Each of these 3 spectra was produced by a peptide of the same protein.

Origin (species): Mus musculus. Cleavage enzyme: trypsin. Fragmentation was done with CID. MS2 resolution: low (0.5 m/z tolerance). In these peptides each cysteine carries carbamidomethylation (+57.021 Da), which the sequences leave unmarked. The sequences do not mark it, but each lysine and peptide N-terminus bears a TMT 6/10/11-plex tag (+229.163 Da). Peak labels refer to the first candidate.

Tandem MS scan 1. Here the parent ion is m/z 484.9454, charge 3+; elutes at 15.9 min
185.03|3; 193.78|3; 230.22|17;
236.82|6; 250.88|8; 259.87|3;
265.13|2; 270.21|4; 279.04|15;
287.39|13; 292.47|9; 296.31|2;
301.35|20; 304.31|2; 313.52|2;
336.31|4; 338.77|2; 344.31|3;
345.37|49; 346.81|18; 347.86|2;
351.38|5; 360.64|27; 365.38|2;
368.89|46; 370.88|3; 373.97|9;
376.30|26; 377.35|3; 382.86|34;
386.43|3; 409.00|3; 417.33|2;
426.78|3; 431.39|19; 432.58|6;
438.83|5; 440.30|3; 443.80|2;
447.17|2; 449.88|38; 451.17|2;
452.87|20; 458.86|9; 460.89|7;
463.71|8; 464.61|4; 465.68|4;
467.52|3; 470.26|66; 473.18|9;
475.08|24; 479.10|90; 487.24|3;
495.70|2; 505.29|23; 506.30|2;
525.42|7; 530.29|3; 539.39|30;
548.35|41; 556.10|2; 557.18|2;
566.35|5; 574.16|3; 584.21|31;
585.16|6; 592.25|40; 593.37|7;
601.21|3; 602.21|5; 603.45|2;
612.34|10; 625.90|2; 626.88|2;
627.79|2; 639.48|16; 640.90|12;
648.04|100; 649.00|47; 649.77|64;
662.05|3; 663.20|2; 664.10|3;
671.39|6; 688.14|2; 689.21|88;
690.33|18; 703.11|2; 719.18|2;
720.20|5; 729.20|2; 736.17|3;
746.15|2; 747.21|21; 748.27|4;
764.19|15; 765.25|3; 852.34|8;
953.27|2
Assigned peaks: 479.10 (prec-H2O+++), 689.21 (y4+), 345.37 (y4++), 592.25 (y3+), 382.86 (b4++), 539.39 (b7++), 376.30 (y1+), 475.08 (b6++), 505.29 (y2+), 301.35 (b3++), 431.39 (b5++), 690.33 (y4+ M+1), 764.19 (b4+), 852.34 (y5+), 593.37 (y3+ M+1), 765.25 (b4+ M+1), 377.35 (y1+ M+1), 601.21 (b3+), 506.30 (y2+ M+1)
Possible sequences:
- RNTYPSEK 0.99

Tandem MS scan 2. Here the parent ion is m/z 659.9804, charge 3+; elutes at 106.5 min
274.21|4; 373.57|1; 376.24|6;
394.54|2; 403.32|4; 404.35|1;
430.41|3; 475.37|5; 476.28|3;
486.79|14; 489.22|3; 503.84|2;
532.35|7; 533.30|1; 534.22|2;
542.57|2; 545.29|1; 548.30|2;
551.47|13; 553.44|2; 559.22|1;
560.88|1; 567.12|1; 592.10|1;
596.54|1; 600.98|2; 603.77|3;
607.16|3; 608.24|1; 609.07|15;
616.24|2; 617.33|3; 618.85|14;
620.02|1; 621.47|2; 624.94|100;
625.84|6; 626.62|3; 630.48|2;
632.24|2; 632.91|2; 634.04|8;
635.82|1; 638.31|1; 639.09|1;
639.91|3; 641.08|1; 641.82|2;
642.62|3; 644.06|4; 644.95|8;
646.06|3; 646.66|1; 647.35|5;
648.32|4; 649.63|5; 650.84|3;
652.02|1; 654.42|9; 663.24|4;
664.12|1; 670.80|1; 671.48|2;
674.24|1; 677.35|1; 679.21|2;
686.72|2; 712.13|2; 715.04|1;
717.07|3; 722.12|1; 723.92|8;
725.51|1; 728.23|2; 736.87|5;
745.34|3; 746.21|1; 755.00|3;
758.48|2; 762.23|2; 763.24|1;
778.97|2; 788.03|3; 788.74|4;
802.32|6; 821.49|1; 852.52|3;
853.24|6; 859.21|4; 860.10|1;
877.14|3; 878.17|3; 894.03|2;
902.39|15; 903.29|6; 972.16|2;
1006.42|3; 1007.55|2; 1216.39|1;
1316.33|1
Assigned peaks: 902.39 (b14++), 609.07 (b9++), 486.79 (b7++), 551.47 (b8++ or y9-H2O++), 723.92 (b11++), 532.35 (y4+), 274.21 (y2+), 403.32 (y3+), 663.24 (y5+), 1006.42 (y8+), 617.33 (y10++), 616.24 (b4+), 503.84 (y8++), 762.23 (y6+), 1007.55 (y8+ M+1), 533.30 (y4+ M+1), 404.35 (y3+ M+1), 664.12 (y5+ M+1), 763.24 (y6+ M+1)
Possible sequences:
- ADAEENLEDVMEEVR 0.99

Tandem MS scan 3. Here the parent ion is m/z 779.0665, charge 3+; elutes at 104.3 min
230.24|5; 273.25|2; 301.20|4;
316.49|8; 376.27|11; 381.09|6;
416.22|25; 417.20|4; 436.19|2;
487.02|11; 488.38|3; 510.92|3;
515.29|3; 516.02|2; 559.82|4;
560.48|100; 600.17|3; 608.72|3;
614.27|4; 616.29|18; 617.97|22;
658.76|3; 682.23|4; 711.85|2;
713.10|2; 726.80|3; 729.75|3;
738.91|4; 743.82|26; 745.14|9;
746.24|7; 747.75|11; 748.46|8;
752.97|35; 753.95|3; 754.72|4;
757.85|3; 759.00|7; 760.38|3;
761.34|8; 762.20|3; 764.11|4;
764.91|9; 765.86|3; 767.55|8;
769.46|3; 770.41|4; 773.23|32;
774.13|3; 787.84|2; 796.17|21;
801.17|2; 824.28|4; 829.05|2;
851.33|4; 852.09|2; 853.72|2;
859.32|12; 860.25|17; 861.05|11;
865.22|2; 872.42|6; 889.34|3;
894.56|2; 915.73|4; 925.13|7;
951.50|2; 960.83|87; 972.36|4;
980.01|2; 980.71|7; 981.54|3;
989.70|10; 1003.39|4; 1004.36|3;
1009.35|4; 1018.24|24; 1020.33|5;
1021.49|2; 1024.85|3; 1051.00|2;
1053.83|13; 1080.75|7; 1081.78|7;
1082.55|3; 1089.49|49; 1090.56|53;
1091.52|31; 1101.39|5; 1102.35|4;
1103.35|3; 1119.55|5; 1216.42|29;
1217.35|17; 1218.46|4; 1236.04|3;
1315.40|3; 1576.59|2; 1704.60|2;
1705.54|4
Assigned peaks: 560.48 (y7++), 960.83 (y14++), 773.23 (prec-H2O+++), 1216.42 (b9+), 416.22 (b2+), 1018.24 (y15++), 617.97 (y8++), 796.17 (y11++), 616.29 (b4+), 1217.35 (b9+ M+1), 860.25 (y12++), 859.32 (b6+), 376.27 (y1+), 745.14 (b5+), 925.13 (y13++), 872.42 (y5-NH3+), 1101.39 (b8+), 1119.55 (y7+), 738.91 (y10++), 972.36 (b7+), 417.20 (b2+ M+1), 301.20 (b1+), 1102.35 (b8+ M+1), 760.38 (y4+), 515.29 (y2-NH3+), 889.34 (y5+), 1704.60 (b13+)
Possible sequences:
- ADAEENLEDVMEEVRK 0.99

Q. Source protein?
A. G-protein coupled receptor-associated protein LMBRD2 (Lmbrd2, Q8C561).

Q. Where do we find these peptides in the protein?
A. ADAEENLEDVMEEVR (238-252), ADAEENLEDVMEEVRK (238-253), RNTYPSEK (297-304).

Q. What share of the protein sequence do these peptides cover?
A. The covered part amounts to 24 of 694 residues (3%).